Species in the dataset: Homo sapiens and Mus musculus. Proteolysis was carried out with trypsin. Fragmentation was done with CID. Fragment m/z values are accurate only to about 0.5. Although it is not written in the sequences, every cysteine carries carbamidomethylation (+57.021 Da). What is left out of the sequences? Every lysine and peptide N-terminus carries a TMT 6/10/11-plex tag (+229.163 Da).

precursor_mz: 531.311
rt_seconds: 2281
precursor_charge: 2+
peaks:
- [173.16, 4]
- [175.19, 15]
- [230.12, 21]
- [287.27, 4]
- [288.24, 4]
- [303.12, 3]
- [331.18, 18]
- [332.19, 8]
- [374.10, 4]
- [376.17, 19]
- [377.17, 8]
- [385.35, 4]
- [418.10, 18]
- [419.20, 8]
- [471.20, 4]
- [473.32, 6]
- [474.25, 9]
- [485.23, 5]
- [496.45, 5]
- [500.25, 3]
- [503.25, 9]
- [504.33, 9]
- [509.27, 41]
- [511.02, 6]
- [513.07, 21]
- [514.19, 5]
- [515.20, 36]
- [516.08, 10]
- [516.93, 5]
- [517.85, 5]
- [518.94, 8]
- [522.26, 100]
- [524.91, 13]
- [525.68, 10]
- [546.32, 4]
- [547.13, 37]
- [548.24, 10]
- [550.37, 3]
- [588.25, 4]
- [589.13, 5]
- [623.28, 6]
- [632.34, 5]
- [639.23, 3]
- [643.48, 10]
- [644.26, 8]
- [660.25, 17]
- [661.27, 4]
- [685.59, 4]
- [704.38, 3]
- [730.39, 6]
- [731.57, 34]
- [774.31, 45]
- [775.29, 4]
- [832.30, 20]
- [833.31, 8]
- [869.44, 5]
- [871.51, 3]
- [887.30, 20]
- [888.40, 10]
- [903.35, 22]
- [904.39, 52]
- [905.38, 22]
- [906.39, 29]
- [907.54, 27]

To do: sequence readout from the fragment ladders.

The precursor sits at m/z 531.311 with charge 2+, so the neutral mass is 1060.607 Da.

The y series is read from the C-terminus and starts from water plus a proton (19.018):
y1 175.19: +156.17 = R
y2 288.24: +113.05 = L/I
y4 515.20: +226.96 = a mass that would fit A + R, or L/I + N, or Q + V
y6 731.57: +216.37 = a mass that would fit D + T, or E + S
The last y ion falls 330.04 short of MH+, which corresponds to T with the terminal +229.16

b fragments, read from the N-terminus, starting with one proton (1.007):
b1 331.18: +330.17 = T with the terminal +229.16
b2 418.10: +86.92 = S
b3 547.13: +129.03 = E
b4 660.25: +113.12 = L/I
b5 774.31: +114.06 = N
b6 887.30: +112.99 = L/I
From the last b ion up to MH+ less water: 156.30 = R

The matched peptide reads TSEINLR and has a calculated mass of 1060.608 Da. The steps do not tell L from I, so the letters chosen there are not shown by the ladders.

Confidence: 98%
Fragment matches:
175.19 → y1
288.24 → y2
515.20 → y4
731.57 → y6
331.18 → b1
418.10 → b2
547.13 → b3
660.25 → b4
774.31 → b5
887.30 → b6
869.44 → b6-H2O
303.12 → a1
522.26 → prec-H2O²⁺
516.08 → y4 iso1
548.24 → b3 iso1
661.27 → b4 iso1
775.29 → b5 iso1
888.40 → b6 iso1